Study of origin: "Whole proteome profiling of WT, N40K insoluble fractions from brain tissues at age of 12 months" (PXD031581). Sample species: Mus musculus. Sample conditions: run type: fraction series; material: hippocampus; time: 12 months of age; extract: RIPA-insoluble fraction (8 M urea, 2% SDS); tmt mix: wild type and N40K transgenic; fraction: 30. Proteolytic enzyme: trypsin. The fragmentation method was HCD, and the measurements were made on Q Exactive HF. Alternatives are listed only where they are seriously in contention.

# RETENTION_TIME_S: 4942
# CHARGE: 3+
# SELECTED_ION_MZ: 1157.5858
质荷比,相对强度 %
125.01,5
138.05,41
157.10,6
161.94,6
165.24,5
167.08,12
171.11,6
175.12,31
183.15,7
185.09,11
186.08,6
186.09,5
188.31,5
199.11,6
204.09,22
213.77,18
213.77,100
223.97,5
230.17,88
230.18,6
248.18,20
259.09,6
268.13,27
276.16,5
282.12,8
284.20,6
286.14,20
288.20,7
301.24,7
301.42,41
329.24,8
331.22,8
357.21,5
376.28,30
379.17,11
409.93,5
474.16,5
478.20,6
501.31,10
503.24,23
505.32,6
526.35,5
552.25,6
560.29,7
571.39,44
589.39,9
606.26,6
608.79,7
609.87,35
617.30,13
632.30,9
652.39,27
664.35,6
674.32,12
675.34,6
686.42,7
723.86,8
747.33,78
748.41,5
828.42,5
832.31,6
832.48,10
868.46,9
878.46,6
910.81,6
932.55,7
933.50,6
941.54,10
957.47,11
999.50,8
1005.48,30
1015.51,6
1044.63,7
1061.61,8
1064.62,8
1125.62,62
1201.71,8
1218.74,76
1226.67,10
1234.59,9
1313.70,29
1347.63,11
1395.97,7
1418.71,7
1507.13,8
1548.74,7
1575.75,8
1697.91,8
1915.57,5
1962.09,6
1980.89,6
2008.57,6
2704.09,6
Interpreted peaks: y1 +R = 175.12 | y2 +L = 288.20 | y5 +LLG = 571.39 | y6 +D = 686.42 | y9 +PSA = 941.54 | y11 +PS = 1125.62 | y12 +T = 1226.67 | y13 +S = 1313.70 | y17 = 1697.91 | b7 = 1005.48 | b7 2+ = 503.24 | b9 2+ +IN(+0.98) = 617.30 | b11 +GG = 1347.63 | b11 2+ = 674.32 | b12 2+ +V = 723.86 | b13 +E = 1575.75 | y15-H2O 2+ = 748.41 | b9-NH3 2+ = 608.79 | LLG internal = 284.20 | IN(+0.98)G internal = 286.14 | intact tag = 230.17
Top candidate: (+229.16)-RDTSSNDIN(+0.98)GGVEPTPSTVSTPSPSADLLGLR
Est. probability: 0.85
Chemical formula: C142[13C]4H241N40[15N]O56
Share of listed intensity explained: 32%
Bonds covered: 14 of 31
Protein: AP-2 complex subunit alpha-1 (Ap2a1, P17426)
Location: 633-664
Taxon: Mus musculus
Order taken from the database: R1-D7, I8-N9, P14-T15, P16-V19, P22-S23, P24-A26, L28-G30